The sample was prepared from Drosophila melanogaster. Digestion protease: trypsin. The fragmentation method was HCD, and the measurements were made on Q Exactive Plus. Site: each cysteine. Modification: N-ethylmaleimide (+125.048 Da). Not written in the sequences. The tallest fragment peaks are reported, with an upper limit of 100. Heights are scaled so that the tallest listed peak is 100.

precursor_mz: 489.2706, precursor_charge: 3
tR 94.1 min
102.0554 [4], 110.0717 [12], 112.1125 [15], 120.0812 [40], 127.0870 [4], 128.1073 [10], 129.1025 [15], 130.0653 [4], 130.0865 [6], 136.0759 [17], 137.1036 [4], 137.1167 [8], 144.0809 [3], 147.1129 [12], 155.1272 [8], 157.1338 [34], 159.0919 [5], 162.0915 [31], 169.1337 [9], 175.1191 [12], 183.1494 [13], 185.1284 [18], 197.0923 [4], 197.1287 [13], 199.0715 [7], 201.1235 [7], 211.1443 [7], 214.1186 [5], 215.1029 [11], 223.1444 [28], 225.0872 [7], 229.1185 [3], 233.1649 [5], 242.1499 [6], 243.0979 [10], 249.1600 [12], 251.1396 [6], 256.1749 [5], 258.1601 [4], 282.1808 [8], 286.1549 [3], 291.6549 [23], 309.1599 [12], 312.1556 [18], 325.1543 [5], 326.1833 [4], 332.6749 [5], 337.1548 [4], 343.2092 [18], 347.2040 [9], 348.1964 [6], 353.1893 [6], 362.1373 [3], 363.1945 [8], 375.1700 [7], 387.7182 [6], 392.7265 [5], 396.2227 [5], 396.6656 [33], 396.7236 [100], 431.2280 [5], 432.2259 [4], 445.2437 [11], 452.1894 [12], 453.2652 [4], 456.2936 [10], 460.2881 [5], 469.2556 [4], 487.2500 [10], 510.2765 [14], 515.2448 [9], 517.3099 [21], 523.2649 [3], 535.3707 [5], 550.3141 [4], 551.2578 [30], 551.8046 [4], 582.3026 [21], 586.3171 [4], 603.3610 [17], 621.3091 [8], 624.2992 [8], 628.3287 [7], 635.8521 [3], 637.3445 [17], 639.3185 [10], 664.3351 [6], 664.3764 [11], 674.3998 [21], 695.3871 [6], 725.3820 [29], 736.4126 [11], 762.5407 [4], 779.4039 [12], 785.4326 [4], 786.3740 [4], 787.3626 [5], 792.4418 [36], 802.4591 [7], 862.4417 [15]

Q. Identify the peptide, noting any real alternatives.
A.
1. HDQAVIQAFLPAR - firm, 99%

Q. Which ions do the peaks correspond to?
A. 110.0717 imm(H); 120.0812 imm(F); 175.1191 y1; 326.1833 y3-NH3; 332.6749 b6 2+; 343.2092 y3; 432.2259 b8 2+; 452.1894 b4; 456.2936 y4; 523.2649 a5; 551.2578 b5; 603.3610 y5; 637.3445 b12-H2O 2+; 674.3998 y6; 785.4326 y7-NH3; 802.4591 y7

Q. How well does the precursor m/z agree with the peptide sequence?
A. We calculate m/z 489.2685, so the error is +4.2 ppm.